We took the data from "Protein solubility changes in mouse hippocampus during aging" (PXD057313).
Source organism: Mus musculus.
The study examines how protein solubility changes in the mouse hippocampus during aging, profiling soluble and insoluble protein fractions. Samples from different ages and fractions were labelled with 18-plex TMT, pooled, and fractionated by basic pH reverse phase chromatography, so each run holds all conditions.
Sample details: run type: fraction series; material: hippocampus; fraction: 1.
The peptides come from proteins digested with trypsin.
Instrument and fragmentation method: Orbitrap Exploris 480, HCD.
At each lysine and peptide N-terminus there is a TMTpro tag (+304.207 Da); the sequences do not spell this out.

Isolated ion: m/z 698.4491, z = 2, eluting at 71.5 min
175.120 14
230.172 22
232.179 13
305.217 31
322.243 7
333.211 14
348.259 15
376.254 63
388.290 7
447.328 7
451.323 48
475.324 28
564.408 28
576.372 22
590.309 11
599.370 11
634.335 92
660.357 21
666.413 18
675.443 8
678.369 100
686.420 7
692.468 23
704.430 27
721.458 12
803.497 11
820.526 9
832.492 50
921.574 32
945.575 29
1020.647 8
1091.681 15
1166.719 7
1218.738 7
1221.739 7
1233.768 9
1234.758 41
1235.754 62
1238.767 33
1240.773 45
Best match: AVTQQIK [0.99]
Molecular formula: C50[13C]14H112N12[15N]4O17 | Calculated monoisotopic mass: 1394.8742 Da | Precursor mass error: +6.7 ppm | Matched intensity: 44% | Cleavages seen: 6 of 6 | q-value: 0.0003 | Protein match: E3 ubiquitin-protein ligase UBR2 (Ubr2, Q6WKZ8) | Location: 1249-1255 | Protein's organism: Mus musculus
Assigned peaks: cleaved tag 305.217; a1 348.259; b1 376.254; a2 447.328; y1 451.323; b2 475.324; y2 564.408; b3 576.372; y3-NH3 675.443; b4-H2O 686.420; y3 692.468; b4 704.430; y4-NH3 803.497; y4 820.526; b5 832.492; y5 921.574; b6 945.575; y6 1020.647